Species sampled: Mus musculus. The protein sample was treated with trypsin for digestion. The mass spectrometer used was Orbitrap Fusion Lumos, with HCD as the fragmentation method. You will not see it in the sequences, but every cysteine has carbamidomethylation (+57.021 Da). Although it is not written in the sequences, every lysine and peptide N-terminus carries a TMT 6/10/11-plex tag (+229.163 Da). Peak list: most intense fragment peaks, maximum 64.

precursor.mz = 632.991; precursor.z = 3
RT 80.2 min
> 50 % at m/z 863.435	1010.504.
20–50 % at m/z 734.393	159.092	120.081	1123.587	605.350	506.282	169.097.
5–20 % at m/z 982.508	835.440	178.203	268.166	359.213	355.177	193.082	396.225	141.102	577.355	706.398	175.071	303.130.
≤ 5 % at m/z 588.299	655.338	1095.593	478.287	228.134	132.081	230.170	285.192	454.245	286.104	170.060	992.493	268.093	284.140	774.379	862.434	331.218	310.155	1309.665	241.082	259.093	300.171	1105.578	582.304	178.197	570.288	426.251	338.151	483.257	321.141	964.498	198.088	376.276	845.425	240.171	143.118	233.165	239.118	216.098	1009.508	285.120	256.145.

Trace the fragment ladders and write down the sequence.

A precursor at m/z 632.991 with charge 3+ means a neutral mass of 1895.951 Da.

The y series goes from the C-terminus, and its starting value is water plus a proton (19.018):
y2 193.082: +174.064 = perhaps S + S
y3 321.141: +128.059 = Q
y? 588.299: +267.158 = a stretch of undetermined residues
y? 774.379: +186.080 = W
Remainder from the last y ion to MH+: 1122.58 = a stretch of undetermined residues

The b-ion series, read from the N-terminus, with a start of 1.007 (one proton):
b1 359.213: +358.206 = E with the terminal +229.16
b2 506.282: +147.069 = F
b3 605.350: +99.068 = V
b4 734.393: +129.043 = E
b5 863.435: +129.042 = E
b6 1010.504: +147.069 = F
b7 1123.587: +113.083 = L/I
b8 1309.665: +186.078 = W

The steps fix EFVEEFLW(267.158 Da)Q(174.064 Da), where a mass stands for residues that they leave open. Mass does not tell L from I, so L stands for either.

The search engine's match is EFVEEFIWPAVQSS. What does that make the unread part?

267.158 = PAV (calculated 267.158)
174.064 = SS (calculated 174.064)
Total: 1895.951 Da calculated, 1895.951 Da from the precursor.

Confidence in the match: secure, 99%
Peak labels:
193.082  y2+
321.141  y3+
588.299  y6+
774.379  y7+
359.213  b1+
506.282  b2+
605.350  b3+
734.393  b4+
863.435  b5+
1010.504  b6+
1123.587  b7+
1309.665  b8+
175.071  y2-H2O+
303.130  y3-H2O+
570.288  y6-H2O+
845.425  b5-H2O+
992.493  b6-H2O+
1105.578  b7-H2O+
331.218  a1+
478.287  a2+
577.355  a3+
706.398  a4+
835.440  a5+
982.508  a6+
1095.593  a7+
141.102  internal PA-CO
169.097  internal PA
198.088  internal QS-H2O
216.098  internal QS
228.134  internal VQ
241.082  internal EE-H2O
256.145  internal WP-CO
259.093  internal EE
268.166  internal PAV
284.140  internal WP
300.171  internal IW
355.177  internal WPA
396.225  internal PAVQ
454.245  internal WPAV
483.257  internal PAVQS
120.081  imm. F
159.092  imm. W
230.170  whole tag